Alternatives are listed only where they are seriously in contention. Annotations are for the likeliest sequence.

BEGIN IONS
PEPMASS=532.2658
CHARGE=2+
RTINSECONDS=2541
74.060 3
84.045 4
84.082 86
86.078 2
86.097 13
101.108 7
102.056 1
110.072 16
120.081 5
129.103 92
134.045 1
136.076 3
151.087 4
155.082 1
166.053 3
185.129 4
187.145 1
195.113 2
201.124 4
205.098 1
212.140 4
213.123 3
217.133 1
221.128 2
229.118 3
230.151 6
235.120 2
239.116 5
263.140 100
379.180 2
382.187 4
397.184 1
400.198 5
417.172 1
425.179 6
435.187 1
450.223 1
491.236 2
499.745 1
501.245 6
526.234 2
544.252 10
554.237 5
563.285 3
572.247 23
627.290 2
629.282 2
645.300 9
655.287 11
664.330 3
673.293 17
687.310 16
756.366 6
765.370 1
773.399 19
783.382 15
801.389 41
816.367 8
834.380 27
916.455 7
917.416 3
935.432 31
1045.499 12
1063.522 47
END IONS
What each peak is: y2 263.14, y3 400.20, y4 501.25, y6 687.31, y7 834.38, y8 935.43, b2 230.15, b5 563.29, b6 664.33, b7 801.39, y3-H2O 382.19, y7-H2O 816.37, y8-H2O 917.42, b2-H2O 212.14, b2-NH3 213.12, b7-H2O 783.38, a1 101.11, a7 773.40, p 1063.52, internal FG 205.10, internal HP 235.12, internal TH 239.12, internal GETH 425.18, internal TFGE 435.19, Imm-T 74.06, Imm-E-H2O 84.05, Imm-K-NH3 84.08, Imm-E 102.06, Imm-H 110.07, Imm-F 120.08
Best hit: KTFGETHPF (0.99)
PTMs: none
Formula: C50H70N12O14
Intensity explained: 65%
Bonds covered: 6 of 8
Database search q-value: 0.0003
From protein: Leukotriene A-4 hydrolase (LTA4H, P09960)
Location: 355-363
Species: Homo sapiens
Measured neutral mass: 1062.517 Da
Residues whose order the peaks leave open: G4-E5, P8-F9

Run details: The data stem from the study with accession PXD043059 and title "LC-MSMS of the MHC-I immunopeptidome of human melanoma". The sample material stems from Homo sapiens. The sample: extract: MHC class I immunoprecipitated peptides. Take into account that no protease digestion was applied to these peptides. The instrument used was orbitrap.